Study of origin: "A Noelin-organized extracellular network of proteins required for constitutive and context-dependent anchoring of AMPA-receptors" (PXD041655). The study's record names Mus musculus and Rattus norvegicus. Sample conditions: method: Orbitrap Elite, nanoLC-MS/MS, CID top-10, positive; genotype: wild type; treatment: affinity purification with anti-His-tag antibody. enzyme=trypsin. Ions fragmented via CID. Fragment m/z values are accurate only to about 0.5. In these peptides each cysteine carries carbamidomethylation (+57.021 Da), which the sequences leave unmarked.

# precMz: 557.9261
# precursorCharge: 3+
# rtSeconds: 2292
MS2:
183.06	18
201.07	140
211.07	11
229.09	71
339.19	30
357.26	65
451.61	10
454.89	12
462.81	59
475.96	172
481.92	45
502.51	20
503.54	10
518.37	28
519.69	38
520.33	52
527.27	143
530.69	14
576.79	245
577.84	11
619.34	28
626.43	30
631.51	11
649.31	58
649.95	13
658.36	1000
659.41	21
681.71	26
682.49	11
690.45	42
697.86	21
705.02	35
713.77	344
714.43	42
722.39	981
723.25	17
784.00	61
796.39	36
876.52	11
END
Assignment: DLQYVEKM[+15.9949]ENQMK
How sure: 95%
PTMs: oxidation on M8
Chemical formula: C70H114N18O25S2
Bonds covered: 7 of 12
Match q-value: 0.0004
Order not fixed by the main ion series: D1-L2, Y4-V5, E9-Q11, M12-K13
Fragment annotation: 201.07 (a2); 229.09 (b2); 339.19 (b3-H2O); 357.26 (b3); 462.81 (y7 2+); 475.96 (y11-H2O 3+); 518.37 (y8-H2O 2+); 527.27 (y8 2+); 576.79 (y9 2+ or b9 2+); 619.34 (b5); 649.31 (y5); 658.36 (y10 2+); 697.86 (b11 2+); 722.39 (y11 2+); 796.39 (y6); 876.52 (b7)